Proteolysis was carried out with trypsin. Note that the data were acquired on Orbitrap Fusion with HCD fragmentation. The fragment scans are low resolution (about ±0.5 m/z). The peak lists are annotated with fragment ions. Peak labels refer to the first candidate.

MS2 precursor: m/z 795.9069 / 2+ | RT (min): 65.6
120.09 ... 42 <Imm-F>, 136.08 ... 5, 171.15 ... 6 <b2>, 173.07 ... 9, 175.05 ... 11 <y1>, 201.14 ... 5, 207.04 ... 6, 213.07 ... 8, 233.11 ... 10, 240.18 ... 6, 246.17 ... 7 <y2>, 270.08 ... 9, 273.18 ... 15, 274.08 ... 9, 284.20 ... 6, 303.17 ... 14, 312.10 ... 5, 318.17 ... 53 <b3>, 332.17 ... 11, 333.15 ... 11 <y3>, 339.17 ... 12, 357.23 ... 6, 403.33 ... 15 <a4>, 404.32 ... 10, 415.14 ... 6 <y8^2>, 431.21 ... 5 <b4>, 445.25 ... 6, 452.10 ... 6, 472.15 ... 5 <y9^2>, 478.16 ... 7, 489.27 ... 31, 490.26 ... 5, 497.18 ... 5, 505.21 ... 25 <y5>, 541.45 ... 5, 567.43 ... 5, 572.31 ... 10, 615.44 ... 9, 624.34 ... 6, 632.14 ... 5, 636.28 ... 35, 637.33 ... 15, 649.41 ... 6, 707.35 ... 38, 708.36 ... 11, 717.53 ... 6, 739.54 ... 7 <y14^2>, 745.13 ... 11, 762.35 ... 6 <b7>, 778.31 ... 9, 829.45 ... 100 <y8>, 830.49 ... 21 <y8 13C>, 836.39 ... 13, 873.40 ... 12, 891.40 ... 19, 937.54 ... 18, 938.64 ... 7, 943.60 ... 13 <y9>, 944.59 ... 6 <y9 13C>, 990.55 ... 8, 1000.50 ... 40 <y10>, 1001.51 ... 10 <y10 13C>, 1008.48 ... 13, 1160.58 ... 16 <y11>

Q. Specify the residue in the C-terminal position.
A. R = arginine.

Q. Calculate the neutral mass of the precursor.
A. First m/z − 1.00728, then × 2: 1589.799 Da.

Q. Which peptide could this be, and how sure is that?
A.
1. IGFIC[+57.0215]GNPNLTASAR - very strong

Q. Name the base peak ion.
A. Peak at m/z 829.45, assigned y8: the last 8 residues (PNLTASAR), charge 1+.

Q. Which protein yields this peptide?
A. LacI family DNA-binding transcriptional regulator (N4G62_09520, A0ABU5LRD6, Sphingomonas sanguinis), residues 194 to 208.

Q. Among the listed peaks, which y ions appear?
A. y1, y2, y3, y5, y8, y9, y10, y11 and y14.